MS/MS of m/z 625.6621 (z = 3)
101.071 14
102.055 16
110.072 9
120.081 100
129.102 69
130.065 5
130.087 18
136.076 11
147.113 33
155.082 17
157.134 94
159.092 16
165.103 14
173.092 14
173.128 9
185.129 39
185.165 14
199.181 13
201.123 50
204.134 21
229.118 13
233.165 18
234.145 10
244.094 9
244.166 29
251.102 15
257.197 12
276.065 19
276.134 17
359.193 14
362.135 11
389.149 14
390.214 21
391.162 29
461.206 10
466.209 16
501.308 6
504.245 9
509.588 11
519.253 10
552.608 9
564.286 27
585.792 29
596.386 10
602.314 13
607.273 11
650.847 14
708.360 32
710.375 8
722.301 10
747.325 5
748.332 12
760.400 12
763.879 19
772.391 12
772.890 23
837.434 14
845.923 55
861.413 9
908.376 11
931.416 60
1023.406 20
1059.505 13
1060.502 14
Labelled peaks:
- Q immonium, 101.071
- E immonium, 102.055
- F immonium, 120.081
- y1-H2O, 129.102
- y1-NH3, 130.087
- y1, 147.113
- a2, 157.134
- W immonium, 159.092
- b2, 185.129
- int. DI-CO, 201.123
- y2, 204.134
- int. DI, 229.118
- int. QD, 244.094
- int. KK, 257.197
- int. FQ, 276.134
- y3, 390.214
- int. FQD, 391.162
- y8^2, 466.209
- int. LFQD, 504.245
- y4, 519.253
- y14^3, 564.286
- y10-NH3^2, 585.792
- y11^2, 650.847
- y12^2, 708.360
- y13-NH3^2, 763.879
- y13^2, 772.391
- y14^2, 845.923
- y8, 931.416
- y9, 1059.505
- y9 M+1, 1060.502
Leading candidate: ALFQDIKKPAEDEWGK
Estimated confidence: confident
Chemical formula: C86H131N21O26; Calculated monoisotopic mass: 1873.9574 Da; Mass error: +3.8 ppm; Matched intensity: 67%; Bond coverage: 10 of 15; From protein: Ferritin light chain (FTL, P02792); Location: 77-92; Organism: Homo sapiens; Measured neutral mass: 1873.964 Da; Order not fixed by the main ion series: A1-L2, I6-K7, P9-D12

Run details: Organism: Homo sapiens. Sample details: method: Q Exactive, LC-MS/MS. Digestion: trypsin. The technique used to fragment the peptides was HCD.